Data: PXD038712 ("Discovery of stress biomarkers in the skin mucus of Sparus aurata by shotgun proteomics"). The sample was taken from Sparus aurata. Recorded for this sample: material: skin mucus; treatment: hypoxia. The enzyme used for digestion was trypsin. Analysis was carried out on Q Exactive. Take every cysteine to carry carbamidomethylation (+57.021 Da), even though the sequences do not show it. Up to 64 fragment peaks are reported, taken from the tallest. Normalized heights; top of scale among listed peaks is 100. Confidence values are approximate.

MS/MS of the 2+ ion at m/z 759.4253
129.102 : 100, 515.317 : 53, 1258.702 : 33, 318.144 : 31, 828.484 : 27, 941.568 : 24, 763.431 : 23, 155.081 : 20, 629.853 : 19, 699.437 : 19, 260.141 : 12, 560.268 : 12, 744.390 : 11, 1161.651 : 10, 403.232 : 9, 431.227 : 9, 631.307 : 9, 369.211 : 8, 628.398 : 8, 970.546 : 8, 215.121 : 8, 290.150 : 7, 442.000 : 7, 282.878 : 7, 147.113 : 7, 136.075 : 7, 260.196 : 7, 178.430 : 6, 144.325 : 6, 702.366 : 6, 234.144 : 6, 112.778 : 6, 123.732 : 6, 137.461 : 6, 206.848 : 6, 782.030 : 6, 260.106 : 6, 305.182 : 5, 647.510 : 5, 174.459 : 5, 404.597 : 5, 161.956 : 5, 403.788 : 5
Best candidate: MKPGYLEALPGTLK
Match confidence: 0.99
Elemental formula: C70H116N16O19S; Calculated monoisotopic mass: 1516.8323 Da; Precursor error: +2.4 ppm; Bond coverage: 9 of 13; Protein's organism: Sparus aurata; Precursor neutral mass: 1516.836 Da
Peaks accounted for:
147.11	y1
260.20	y2
515.32	y5
628.40	y6
699.44	y7
828.48	y8
941.57	y9
1161.65	y11
1258.70	y12
629.85	y12^2
260.14	b2
129.10	y1-H2O
318.14	internal-PGY
369.21	internal-LPGT
431.23	internal-PGYL
560.27	internal-PGYLE
631.31	internal-PGYLEA
136.08	imm. Y